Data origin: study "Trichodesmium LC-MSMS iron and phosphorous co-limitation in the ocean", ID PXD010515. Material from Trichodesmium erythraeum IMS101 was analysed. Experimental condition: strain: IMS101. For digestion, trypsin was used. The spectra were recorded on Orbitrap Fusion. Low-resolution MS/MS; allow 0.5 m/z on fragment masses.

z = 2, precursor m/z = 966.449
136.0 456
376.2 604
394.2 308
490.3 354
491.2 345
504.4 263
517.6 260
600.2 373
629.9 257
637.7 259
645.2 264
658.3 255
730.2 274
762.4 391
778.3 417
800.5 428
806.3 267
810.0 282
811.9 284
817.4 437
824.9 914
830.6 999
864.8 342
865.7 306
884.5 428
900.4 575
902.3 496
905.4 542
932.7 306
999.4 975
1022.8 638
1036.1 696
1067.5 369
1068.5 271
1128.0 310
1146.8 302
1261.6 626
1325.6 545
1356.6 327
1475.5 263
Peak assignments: y3 +NSR 376.2, y7 817.4, b4-NH3 490.3
Suggested sequence: YTQNTNFVM[Oxidation]LNVDNSR - 90%
Modified residues: oxidation on M9; Calculated monoisotopic mass: 1930.8843 Da; Explained intensity: 8%; Bond coverage: 2 of 15; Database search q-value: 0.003; Species: Trichodesmium erythraeum; Stretches of unproven order: Y1-M9, L10-D13, N14-R16